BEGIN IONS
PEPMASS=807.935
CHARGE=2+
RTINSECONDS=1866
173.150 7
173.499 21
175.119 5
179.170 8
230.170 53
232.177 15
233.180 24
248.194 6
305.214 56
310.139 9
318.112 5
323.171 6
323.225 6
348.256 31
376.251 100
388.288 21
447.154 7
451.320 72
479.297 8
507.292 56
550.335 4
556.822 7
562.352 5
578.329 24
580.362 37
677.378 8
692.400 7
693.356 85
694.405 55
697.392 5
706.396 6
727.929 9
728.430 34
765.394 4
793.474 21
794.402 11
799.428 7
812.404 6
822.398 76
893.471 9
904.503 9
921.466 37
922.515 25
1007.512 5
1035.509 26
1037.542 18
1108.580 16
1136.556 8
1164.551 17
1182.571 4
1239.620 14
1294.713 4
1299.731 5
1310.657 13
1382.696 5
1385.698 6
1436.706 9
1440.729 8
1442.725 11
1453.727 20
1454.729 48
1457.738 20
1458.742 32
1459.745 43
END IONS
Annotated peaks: 451.32 = y1 +K(+304.21), 580.36 = y2 +E, 694.41 = y3 +N, 793.47 = y4 +V, 922.52 = y5 +E, 1037.54 = y6 +D, 1108.58 = y7 +A, 1239.62 = y8 +M, 376.25 = b1 +(+304.21)-A, 507.29 = b2 +M, 578.33 = b3 +A, 693.36 = b4 +D, 822.40 = b5 +E, 921.47 = b6 +V, 1035.51 = b7 +N, 1164.55 = b8 +E, 562.35 = y2-H2O, 677.38 = y3-NH3, 904.50 = y5-H2O, 348.26 = a1, 479.30 = a2, 550.34 = a3, 794.40 = a5, 893.47 = a6, 1007.51 = a7, 1136.56 = a8, 799.43 = prec-NH3 2+, 318.11 = internal MAD, 447.15 = internal MADE, 305.21 = tag ion
Likeliest peptide: (+304.21)-AMADEVNEK(+304.21), probability 99%
PTMs: a TMTpro tag on the N-terminus and a TMTpro tag on K9
Chemical formula: C56[13C]14H117N13[15N]4O23S
Calculated monoisotopic mass: 1613.8580 Da
Bond coverage: 8 of 8
Observed mass: 1613.855 Da

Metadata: The sample was taken from Rattus norvegicus. Experimental condition: material: whole brain. Protease used: trypsin. Mass spectrometer: Orbitrap Fusion. Fragmentation method: HCD.